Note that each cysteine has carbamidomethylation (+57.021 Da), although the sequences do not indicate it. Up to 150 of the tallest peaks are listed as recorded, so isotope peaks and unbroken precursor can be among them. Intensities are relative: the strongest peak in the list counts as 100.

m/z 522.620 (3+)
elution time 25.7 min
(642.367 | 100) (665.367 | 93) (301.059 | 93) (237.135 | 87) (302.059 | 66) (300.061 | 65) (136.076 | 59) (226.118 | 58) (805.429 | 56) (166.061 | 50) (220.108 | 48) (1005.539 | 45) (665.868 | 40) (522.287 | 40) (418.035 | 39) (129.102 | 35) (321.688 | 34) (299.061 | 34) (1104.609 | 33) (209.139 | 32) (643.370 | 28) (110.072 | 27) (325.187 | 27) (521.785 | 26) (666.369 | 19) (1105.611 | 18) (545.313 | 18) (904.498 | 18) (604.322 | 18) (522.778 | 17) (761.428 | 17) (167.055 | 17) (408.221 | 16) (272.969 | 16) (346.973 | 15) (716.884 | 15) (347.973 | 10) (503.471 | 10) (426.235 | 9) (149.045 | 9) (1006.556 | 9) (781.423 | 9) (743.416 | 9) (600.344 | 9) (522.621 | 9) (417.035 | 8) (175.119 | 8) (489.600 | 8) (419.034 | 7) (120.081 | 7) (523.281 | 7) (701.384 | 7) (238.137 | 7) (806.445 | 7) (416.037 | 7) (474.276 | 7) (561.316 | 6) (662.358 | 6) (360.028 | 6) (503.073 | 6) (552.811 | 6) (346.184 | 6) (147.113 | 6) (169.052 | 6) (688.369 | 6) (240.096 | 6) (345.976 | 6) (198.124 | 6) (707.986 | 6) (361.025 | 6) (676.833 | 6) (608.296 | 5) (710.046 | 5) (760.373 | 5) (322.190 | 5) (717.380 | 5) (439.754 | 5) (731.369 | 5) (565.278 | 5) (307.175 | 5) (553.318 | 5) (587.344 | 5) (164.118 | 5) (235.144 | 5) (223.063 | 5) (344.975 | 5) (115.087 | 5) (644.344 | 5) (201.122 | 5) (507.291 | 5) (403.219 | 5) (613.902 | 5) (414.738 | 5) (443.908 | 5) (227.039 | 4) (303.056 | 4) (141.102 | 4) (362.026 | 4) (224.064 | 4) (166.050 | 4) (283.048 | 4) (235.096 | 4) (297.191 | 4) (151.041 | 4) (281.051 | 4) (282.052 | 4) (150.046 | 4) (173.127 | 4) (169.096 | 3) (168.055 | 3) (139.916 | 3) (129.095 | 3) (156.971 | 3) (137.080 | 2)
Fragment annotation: 110.072 imm. H | 136.076 imm. Y | 137.080 imm. Y 13C | 209.139 a2 | 237.135 b2 | 238.137 b2 13C | 403.219 y7^2 | 426.235 int(PQVT) | 443.908 y12^3 | 489.600 y13^3 | 522.621 precursor^3 | 552.811 y10^2 | 561.316 b5 | 644.344 b6-H2O | 662.358 b6 | 665.367 y12^2 | 665.868 y12^2 13C | 666.369 y12^2 13C2 | 688.369 int(PQVTVY) | 716.884 b13-H2O^2 | 717.380 b13-H2O^2 13C | 743.416 b7-H2O | 761.428 b7 | 805.429 y7 | 904.498 y8 | 1005.539 y9 | 1104.609 y10 | 1105.611 y10 13C
Possible sequences:
1. VHPQVTVYPAKTQ(+0.98)P (moderate, 75%)
2. another sequence or form (very low, 25%)

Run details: The sample was obtained from Homo sapiens. MS2 fragmentation method: HCD.